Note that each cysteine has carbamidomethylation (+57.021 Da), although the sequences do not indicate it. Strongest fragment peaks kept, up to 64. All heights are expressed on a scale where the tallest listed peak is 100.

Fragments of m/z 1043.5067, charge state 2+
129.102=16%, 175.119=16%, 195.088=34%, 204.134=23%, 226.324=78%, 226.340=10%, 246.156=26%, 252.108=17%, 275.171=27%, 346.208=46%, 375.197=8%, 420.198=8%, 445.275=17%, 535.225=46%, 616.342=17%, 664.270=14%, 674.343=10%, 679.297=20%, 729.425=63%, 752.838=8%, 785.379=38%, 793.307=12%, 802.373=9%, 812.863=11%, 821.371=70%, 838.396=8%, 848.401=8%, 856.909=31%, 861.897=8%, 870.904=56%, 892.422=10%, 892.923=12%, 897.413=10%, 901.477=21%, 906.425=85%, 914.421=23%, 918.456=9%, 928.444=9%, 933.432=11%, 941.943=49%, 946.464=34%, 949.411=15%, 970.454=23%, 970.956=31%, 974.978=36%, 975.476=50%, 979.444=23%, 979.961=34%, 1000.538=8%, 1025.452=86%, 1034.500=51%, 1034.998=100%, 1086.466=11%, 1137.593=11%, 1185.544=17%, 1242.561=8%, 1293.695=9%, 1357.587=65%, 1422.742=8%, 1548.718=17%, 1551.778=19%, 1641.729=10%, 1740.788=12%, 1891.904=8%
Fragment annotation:
| m/z | ion |
|---|---|
| 204.134 | y2 +GK |
| 275.171 | y3 +A |
| 346.208 | y4 +A |
| 445.275 | y5 +V |
| 616.342 | y7 +GN |
| 729.425 | y8 +L |
| 901.477 | y10 +GD |
| 1000.538 | y11 +V |
| 1137.593 | y12 +H |
| 1293.695 | y13 +R |
| 1422.742 | y14 +E |
| 1551.778 | y15 +E |
| 946.464 | y19^2 |
| 974.978 | y20^2 +G |
| 195.088 | b2 +HG |
| 252.108 | b3 +G |
| 420.198 | b5 +PA |
| 535.225 | b6 +D |
| 664.270 | b7 +E |
| 793.307 | b8 +E |
| 949.411 | b9 +R |
| 1086.466 | b10 +H |
| 1185.544 | b11 +V |
| 1242.561 | b12 +G |
| 1357.587 | b13 +D |
| 679.297 | b13^2 |
| 1641.729 | b16 +LGN |
| 821.371 | b16^2 |
| 1740.788 | b17 +V |
| 870.904 | b17^2 |
| 906.425 | b18^2 +A |
| 941.943 | b19^2 +A |
| 970.454 | b20^2 +G |
| 129.102 | y1-H2O |
| 812.863 | b16-NH3^2 |
| 861.897 | b17-H2O^2 |
| 897.413 | b18-H2O^2 |
| 933.432 | b19-NH3^2 |
| 1034.500 | prec-H2O^2 |
| 1034.998 | prec-NH3^2 |
| 970.956 | b20^2 isotope |
| 975.476 | y20^2 isotope |
Suggested sequence: HGGPADEERHVGDLGNVAAGK
Conf.: near certain, 99%
Mods: none | Formula: C86H136N30O31 | Mass error: +0.0 ppm | Share of listed intensity explained: 71% | Backbone bonds with an ion: 18 of 20 | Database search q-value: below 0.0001 | Residues whose order the peaks leave open: P4-A5, G15-N16

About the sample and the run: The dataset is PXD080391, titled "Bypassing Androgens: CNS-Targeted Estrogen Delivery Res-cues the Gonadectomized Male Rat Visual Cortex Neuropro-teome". The material is from Rattus norvegicus. Digestion of the proteins employed trypsin. Spectra were acquired on Orbitrap Exploris 480.